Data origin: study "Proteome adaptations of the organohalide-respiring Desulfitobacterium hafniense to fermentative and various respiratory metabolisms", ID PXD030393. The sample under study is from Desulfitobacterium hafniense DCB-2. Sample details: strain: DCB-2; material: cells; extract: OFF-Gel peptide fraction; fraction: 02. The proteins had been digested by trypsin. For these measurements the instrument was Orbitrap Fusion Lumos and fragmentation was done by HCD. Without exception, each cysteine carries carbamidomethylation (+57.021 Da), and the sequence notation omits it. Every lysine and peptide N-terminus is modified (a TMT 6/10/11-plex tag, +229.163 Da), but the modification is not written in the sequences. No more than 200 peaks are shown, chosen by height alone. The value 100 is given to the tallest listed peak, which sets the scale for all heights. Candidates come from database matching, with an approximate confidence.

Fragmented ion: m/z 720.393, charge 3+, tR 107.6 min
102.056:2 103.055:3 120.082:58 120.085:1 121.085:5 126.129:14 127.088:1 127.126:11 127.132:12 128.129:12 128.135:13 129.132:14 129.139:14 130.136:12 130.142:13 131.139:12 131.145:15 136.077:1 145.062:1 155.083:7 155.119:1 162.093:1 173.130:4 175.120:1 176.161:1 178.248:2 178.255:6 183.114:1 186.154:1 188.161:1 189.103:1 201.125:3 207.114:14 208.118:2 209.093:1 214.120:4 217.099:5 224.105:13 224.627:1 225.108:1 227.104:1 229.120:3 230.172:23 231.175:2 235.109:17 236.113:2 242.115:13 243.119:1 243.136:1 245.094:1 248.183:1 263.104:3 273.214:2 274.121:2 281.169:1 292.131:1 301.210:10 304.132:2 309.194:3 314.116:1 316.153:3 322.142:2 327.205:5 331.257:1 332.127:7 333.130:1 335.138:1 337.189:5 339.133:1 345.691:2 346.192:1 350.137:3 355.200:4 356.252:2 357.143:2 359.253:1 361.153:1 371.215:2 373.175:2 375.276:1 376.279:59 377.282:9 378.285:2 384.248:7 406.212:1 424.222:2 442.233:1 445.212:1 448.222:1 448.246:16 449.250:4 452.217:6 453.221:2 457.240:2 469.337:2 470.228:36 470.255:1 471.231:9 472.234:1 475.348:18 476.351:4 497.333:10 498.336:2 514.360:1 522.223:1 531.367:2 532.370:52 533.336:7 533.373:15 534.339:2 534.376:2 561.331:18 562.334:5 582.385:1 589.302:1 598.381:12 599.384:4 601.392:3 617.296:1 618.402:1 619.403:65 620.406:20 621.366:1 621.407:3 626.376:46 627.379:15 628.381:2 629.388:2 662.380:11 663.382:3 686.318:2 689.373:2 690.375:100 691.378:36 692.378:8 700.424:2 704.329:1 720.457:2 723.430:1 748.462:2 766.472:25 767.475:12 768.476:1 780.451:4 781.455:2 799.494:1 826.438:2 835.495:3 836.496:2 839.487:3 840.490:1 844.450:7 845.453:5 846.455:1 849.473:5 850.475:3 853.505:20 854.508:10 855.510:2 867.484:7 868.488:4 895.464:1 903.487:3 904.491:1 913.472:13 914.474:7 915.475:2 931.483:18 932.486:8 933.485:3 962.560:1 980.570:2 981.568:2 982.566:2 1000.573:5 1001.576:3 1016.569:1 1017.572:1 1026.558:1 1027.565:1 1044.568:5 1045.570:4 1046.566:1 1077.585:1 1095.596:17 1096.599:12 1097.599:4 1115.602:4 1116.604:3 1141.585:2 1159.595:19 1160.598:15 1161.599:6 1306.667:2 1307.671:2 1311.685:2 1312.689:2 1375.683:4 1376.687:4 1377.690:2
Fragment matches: b4 at 690.38 | y4 at 619.40 | y1 at 376.28 | immonium F at 120.08 | y3 at 532.37 | b4-CH4SO at 626.38 | int. PGSLD at 470.23 | b4 iso1 at 691.38 | y5 at 766.47 | intact tag at 230.17 | y4 iso1 at 620.41 | y6 at 853.51 | b9 at 1159.60 | b3 at 561.33 | y2 at 475.35 | b7 at 931.48 | b9-CH4SO at 1095.60 | int. FS at 235.11 | b2 at 448.25 | b9 iso1 at 1160.60 | y3 iso1 at 533.37 | b4-CH4SO iso1 at 627.38 | reporter ion at 131.15 | reporter ion at 129.14 | reporter ion at 126.13 | reporter ion at 129.13 | int. FS-CO at 207.11 | reporter ion at 130.14 | int. PGS at 242.12 | b7-H2O at 913.47 | reporter ion at 128.14 | int. PGS-H2O at 224.11 | reporter ion at 130.14 | reporter ion at 127.13 | reporter ion at 131.14 | reporter ion at 128.13 | b9-CH4SO iso1 at 1096.60 | y5 iso1 at 767.48 | reporter ion at 127.13 | a4 at 662.38 | b3-CH4SO at 497.33 | y6 iso1 at 854.51 | b1 at 301.21 | y1 iso1 at 377.28 | int. PGSLD iso1 at 471.23 | b4 iso2 at 692.38 | b7 iso1 at 932.49 | b7-H2O iso1 at 914.47 | b6 at 844.45 | b7-CH4SO at 867.48 | int. DFS-H2O at 332.13 | a3 at 533.34 | b2-CH4SO at 384.25 | int. PG at 155.08 | b9 iso2 at 1161.60 | int. FS-H2O at 217.10 | y7 at 1000.57 | immonium F iso1 at 121.09 | b3 iso1 at 562.33 | b8 at 1044.57 | b6 iso1 at 845.45 | y2 iso1 at 476.35 | y8 at 1115.60 | b9-CH4SO iso2 at 1097.60 | b6-CH4SO at 780.45 | int. SL-CO at 173.13 | b8 iso1 at 1045.57 | b11-H2O iso1 at 1376.69 | b11-H2O at 1375.68 | int. PGSL at 355.20 | b7-CH4SO iso1 at 868.49 | b2 iso1 at 449.25 | a7 at 903.49 | int. DFS at 350.14 | int. LD at 229.12 | a4 iso1 at 663.38 | y7 iso1 at 1001.58 | y4-H2O at 601.39 | y8 iso1 at 1116.60 | int. SLD at 316.15 | int. DF at 263.10 | y4 iso2 at 621.41 | int. SL at 201.13 | y6-H2O at 835.50 | b7 iso2 at 933.49 | b6-CH4SO iso1 at 781.46 | b9-H2O at 1141.59 | b3-CH4SO iso1 at 498.34 | int. FS iso1 at 236.11 | b6-H2O at 826.44 | a1 at 273.21 | int. SFS-H2O at 304.13 | int. SFS at 322.14 | int. GSLD at 373.18 | b10 at 1306.67 | y6 iso2 at 855.51 | b7-H2O iso2 at 915.48 | immonium E at 102.06 | b8-CH4SO at 980.57 | int. FS-CO iso1 at 208.12 | intact tag iso1 at 231.18 | y3 iso2 at 534.38 | b4-CH4SO iso2 at 628.38 | a3 iso1 at 534.34 | b10 iso1 at 1307.67 | y5-H2O at 748.46 | int. FSG-H2O at 274.12 | b8-CH4SO iso1 at 981.57 | y1 iso2 at 378.29 | b8-CH4SO iso2 at 982.57 | b11-H2O iso2 at 1377.69 | y6-H2O iso1 at 836.50 | y5 iso2 at 768.48 | a7 iso1 at 904.49 | b8 iso2 at 1046.57 | b5-CH4SO at 723.43 | int. PG-CO at 127.09 | int. EP-H2O at 209.09 | b6 iso2 at 846.46 | int. EP at 227.10 | int. PGSLDF at 617.30 | b8-H2O at 1026.56 | y1-NH3 at 359.25 | int. SL-H2O at 183.11 | int. PGSLD iso2 at 472.23 | int. LE at 243.14 | b8-H2O iso1 at 1027.57 | int. DFS-H2O iso1 at 333.13 | a8 at 1016.57 | int. GS at 145.06 | y3-H2O at 514.36 | a8 iso1 at 1017.57 | int. PGS-H2O iso1 at 225.11 | int. PGS iso1 at 243.12 | int. FSG at 292.13
Leading candidate: AM(ox)LEPGSLDFSFSGVK [very high, 99%]
Mods: oxidation on M2; Molecular formula: C92[13C]8H157N19[15N]2O29S; Calculated monoisotopic mass: 2158.1386 Da; Backbone bonds with an ion: 14 of 15; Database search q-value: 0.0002; Protein's organism: Desulfitobacterium hafniense; Measured neutral mass: 2158.157 Da; Stretches of unproven order: P5-G6